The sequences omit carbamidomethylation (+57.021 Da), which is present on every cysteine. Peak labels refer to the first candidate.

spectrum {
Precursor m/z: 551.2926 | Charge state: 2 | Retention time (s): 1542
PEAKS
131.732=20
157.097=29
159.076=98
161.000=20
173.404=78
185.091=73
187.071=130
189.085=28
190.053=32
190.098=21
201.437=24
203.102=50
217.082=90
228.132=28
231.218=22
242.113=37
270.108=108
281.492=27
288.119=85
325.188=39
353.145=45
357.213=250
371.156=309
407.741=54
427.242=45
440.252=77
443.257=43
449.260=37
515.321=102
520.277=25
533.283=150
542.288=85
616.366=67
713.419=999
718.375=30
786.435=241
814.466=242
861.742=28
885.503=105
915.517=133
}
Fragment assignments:
713.419 y7
371.156 b4-H2O
357.213 y7^2
814.466 y8
915.517 y9
187.071 b2
270.108 b3-H2O
159.076 a2
288.119 b3
542.288 precursor-H2O^2
185.091 TT-H2O internal
616.366 y6
407.741 y8^2
203.102 TT internal
325.188 PGGI internal
449.260 y9-H2O^2
228.132 GGI internal
Plausible peptides:
1) DATTPGGIIEK, probability 0.90
Elemental formula: C47H80N12O18
Calculated monoisotopic mass: 1100.5714 Da
Bonds covered: 4 of 10
From protein: Large ribosomal subunit protein uL24 (rplX, A0A0D8FWT7)
Protein positions: 49-59
Neutral mass: 1100.571 Da
Order taken from the database: D1-A2, G6-K11

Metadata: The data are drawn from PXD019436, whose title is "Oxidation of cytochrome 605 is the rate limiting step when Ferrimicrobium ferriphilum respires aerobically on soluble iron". Origin (species): Ferrimicrobium acidiphilum DSM 19497. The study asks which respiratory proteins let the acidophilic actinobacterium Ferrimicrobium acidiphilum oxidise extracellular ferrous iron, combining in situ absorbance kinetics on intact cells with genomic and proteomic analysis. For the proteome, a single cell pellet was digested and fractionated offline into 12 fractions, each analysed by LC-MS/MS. Experimental condition: strain: DSM 19497; material: cells. Enzymatic digestion was performed using trypsin. Instrument used: Orbitrap Fusion. Fragmentation used: HCD.